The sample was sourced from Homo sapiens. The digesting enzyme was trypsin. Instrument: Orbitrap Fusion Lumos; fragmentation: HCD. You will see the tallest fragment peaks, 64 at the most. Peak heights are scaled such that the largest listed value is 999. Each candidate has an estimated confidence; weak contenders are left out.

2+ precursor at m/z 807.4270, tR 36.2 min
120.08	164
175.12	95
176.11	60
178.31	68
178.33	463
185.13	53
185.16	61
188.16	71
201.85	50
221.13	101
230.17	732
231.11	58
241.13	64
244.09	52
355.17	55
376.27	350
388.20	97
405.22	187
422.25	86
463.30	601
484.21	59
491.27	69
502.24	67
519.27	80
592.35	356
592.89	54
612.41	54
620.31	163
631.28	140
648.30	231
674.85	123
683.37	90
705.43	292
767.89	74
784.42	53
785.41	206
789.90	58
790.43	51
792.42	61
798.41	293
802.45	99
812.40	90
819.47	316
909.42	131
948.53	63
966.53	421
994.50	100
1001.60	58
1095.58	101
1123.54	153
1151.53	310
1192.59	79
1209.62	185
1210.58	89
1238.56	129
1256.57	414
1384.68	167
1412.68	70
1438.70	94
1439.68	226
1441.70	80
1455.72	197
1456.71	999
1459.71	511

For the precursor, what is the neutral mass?
1612.839 Da; that is (m/z − 1.00728) times 2.

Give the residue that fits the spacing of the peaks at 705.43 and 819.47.
The spacing comes out at 114.04. That corresponds to asparagine (N), residue mass 114.04.

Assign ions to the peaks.
376.27	y1
463.30	y2
592.35	y3
705.43	y4
819.47	y5
966.53	y6
1095.58	y7
1209.62	y8
683.37	y9++
405.22	b3
519.27	b4
648.30	b5
909.42	b7
1151.53	b9
1238.56	b10
802.45	y5-NH3
948.53	y6-H2O
1192.59	y8-NH3
674.85	y9-NH3++
231.11	b2-H2O
388.20	b3-NH3
502.24	b4-NH3
631.28	b5-NH3
221.13	a2
491.27	a4
620.31	a5
1123.54	a9
1210.58	a10
798.41	p-H2O++
244.09	int(NE)
120.08	immonium F
230.17	cleaved tag

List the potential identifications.
1. FTRNEFNLESK[+229.1629]	0.99

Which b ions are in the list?
b3, b4, b5, b7, b9 and b10.

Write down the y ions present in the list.
y1, y2, y3, y4, y5, y6, y7, y8 and y9.

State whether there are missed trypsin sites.
1, C-terminal to R3.

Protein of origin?
Ras-related protein Rab-11B (RAB11B, Q15907), residues 31 to 41; it is shared, with other genes numbering 1.